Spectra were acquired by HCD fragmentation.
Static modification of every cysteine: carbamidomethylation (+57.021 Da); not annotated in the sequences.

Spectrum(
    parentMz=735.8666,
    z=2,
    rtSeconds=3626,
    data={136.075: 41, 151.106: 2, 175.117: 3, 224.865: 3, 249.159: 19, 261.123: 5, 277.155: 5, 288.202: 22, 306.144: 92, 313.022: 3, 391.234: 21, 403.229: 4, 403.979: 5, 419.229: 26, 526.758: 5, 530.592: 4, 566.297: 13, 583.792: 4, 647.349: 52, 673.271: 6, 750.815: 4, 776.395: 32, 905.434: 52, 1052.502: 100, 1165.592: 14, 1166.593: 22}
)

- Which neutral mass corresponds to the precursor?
  1469.719 Da. Working: subtract the proton mass 1.00728 from the m/z, then multiply by 2.

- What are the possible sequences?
  AAYIFEEPFDIR (99%)

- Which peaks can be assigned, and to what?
  Y immonium	136.075
y1+	175.117
int. YI-CO	249.159
int. YI	277.155
y2+	288.202
b3+	306.144
a4+	391.234
y3+	403.229
b4+	419.229
y8++	526.758
b5+	566.297
y5+	647.349
y6+	776.395
y7+	905.434
y8+	1052.502
y9+	1165.592

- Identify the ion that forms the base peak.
  At m/z 1052.502: y8+, corresponding to the last 8 residues (FEEPFDIR), charge 1+.

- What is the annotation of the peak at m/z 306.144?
  The identity of the m/z 306.144 peak is b3+: the first 3 residues (AAY), charge 1+.

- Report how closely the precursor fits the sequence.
  Since the calculated m/z is 735.8668, the error works out to -0.3 ppm.